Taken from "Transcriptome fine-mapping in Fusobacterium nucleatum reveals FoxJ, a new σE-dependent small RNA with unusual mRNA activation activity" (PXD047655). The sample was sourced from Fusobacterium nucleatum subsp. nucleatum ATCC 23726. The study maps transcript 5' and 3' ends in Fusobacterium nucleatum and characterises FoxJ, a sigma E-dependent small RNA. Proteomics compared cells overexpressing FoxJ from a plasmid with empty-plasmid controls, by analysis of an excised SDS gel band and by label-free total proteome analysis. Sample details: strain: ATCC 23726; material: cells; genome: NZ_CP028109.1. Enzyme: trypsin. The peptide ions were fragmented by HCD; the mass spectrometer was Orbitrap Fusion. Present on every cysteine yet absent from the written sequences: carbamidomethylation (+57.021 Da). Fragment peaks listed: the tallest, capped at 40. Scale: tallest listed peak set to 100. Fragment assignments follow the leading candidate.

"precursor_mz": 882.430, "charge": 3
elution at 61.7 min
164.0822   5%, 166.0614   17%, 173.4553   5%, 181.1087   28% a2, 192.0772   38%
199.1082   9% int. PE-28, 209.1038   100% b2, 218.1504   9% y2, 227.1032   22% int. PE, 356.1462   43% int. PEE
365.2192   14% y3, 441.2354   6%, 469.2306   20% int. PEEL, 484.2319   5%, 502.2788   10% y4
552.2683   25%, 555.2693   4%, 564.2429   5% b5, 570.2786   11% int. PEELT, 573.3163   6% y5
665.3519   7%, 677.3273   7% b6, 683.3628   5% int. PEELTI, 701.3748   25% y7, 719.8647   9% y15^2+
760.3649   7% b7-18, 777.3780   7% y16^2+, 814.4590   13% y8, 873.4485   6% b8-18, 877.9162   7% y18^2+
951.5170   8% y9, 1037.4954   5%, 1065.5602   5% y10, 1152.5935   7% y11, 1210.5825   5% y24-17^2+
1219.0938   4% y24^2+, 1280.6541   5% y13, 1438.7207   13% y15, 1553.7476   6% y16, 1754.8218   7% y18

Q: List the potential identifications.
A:
1. AHPEELTISNN(+0.98)GTGASNHIGAAHFAK | 0.99

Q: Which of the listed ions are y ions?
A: y2, y3, y4, y5, y7, y8, y9, y10, y11, y13, y15, y16, y18 and y24.

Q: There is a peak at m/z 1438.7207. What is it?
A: At m/z 1438.7207: y15, corresponding to the last 15 residues (GTGASNHIGAAHFAK), charge 1+.